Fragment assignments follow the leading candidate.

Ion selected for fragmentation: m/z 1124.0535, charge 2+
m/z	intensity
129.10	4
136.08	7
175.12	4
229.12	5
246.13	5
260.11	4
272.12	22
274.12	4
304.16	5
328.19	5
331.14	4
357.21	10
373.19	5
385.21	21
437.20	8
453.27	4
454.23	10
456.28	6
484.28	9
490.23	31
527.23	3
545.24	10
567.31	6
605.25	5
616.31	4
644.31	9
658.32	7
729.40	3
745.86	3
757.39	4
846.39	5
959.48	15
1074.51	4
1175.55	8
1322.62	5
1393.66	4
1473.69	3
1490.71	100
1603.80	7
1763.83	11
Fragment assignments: y13 1490.71, y4 490.23, b3 272.12, b4 385.21, y8 959.48, y15 1763.83, a4 357.21, b6 644.31, b5 484.28, y10 1175.55, y14 1603.80, a5 456.28, y11 1322.62, int. DL 229.12, y2 304.16, y5 605.25, int. C[Carbamidomethyl]I-CO 246.13, int. VDL 328.19, y7 846.39, int. LVC[Carbamidomethyl] 373.19, int. VC[Carbamidomethyl] 260.11, y1 175.12, y12 1393.66, y9 1074.51, a2 129.10, a6 616.31, int. C[Carbamidomethyl]I 274.12, b7 757.39, y13-NH3 1473.69, a7 729.40, y13++ 745.86
Top hit: GVDLVC[Carbamidomethyl]IPAFTDIQIDGEER
Estimated probability: 99%
Monoisotopic mass: 2246.0889 Da | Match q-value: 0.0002 | Precursor neutral mass: 2246.092 Da | Order taken from the database: G1-D3, Q14-I15, G17-E18

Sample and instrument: Proteins were subjected to digestion with trypsin. The mass spectrometer used was Orbitrap Exploris 480, with HCD as the fragmentation method.